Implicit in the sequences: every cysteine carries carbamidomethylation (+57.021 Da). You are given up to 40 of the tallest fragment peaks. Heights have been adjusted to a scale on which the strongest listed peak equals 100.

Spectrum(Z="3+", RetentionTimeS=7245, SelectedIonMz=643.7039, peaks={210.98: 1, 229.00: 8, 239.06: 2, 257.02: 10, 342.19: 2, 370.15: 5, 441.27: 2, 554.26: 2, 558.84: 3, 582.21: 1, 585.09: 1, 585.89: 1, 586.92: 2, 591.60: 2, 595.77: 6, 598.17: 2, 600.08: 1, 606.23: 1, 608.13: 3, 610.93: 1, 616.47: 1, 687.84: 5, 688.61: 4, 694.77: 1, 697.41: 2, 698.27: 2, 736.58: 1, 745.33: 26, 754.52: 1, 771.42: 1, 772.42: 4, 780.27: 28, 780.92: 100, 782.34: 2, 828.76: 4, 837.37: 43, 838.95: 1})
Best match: (+42.01)-DVIANGQPLGRIVFKLF
Confidence: 80%
Precursor neutral mass: 1928.090 Da
Annotation: 229.00 a2, 257.02 b2, 342.19 a3, 370.15 b3, 554.26 y4, 687.84 y12^2+, 745.33 y13^2+, 780.92 y14^2+, 837.37 b8

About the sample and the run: This sample is of Schizosaccharomyces pombe OY26 origin. The sample: strain: oy26; material: whole cell lysate; extract: in-gel digest with AspN. Proteins were cut into peptides with Asp-N. Acquisition details: instrument LTQ Orbitrap Elite, fragmentation CID. The fragment scans are low resolution (about ±0.5 m/z).